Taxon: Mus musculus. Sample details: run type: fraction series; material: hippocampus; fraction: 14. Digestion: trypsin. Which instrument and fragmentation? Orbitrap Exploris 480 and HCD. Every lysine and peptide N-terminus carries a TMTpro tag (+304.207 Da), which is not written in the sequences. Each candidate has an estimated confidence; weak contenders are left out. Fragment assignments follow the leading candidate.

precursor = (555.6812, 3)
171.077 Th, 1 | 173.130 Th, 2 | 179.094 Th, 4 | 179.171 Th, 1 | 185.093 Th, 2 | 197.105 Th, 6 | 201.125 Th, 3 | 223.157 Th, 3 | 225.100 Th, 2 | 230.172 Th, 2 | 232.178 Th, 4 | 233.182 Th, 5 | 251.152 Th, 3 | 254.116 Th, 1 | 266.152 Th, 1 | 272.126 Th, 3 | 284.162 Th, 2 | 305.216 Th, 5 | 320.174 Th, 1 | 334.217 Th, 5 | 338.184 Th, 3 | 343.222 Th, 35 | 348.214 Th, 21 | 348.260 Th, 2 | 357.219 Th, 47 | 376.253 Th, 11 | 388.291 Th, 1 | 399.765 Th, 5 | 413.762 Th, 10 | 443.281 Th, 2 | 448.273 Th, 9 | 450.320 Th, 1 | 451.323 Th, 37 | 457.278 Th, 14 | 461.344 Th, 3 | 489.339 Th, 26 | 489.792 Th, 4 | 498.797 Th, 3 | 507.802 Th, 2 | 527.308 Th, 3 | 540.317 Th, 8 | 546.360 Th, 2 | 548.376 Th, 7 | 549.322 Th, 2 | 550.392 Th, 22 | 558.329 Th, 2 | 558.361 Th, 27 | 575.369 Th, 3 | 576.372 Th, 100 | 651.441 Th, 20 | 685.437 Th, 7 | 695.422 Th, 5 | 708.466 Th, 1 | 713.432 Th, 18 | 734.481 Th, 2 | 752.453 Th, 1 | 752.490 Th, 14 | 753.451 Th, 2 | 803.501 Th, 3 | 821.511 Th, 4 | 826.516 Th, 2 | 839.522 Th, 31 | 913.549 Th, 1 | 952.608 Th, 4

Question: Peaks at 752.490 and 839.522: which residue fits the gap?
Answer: The distance between the peaks is 87.032, which fits the residue mass of serine (S), 87.032.

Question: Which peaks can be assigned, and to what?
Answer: 173.130 int LS-28, 197.105 int SH-28, 201.125 int LS, 223.157 int HL-28, 225.100 int SH, 251.152 int HL, 305.216 tag ion, 320.174 int LSH-18, 338.184 int LSH, 348.214 b4-18^2, 348.260 a1, 357.219 b4^2, 376.253 b1, 413.762 b5^2, 448.273 b6-18^2, 451.323 y1, 457.278 b6^2, 461.344 a2, 489.339 b2, 498.797 b7-18^2, 507.802 b7^2, 548.376 a3, 549.322 b8-18^2, 550.392 y2, 558.329 b8^2, 558.361 b3-18, 576.372 b3, 651.441 y3, 685.437 a4, 695.422 b4-18, 713.432 b4, 734.481 y4-18, 752.490 y4, 821.511 y5-18, 826.516 b5, 839.522 y5, 913.549 b6, 952.608 y6

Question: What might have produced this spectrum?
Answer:
1) ALSHLSTTVK 99%

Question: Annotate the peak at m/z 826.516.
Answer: The ion observed at m/z 826.516 is b5. It represents the first 5 residues (ALSHL), charge 1+.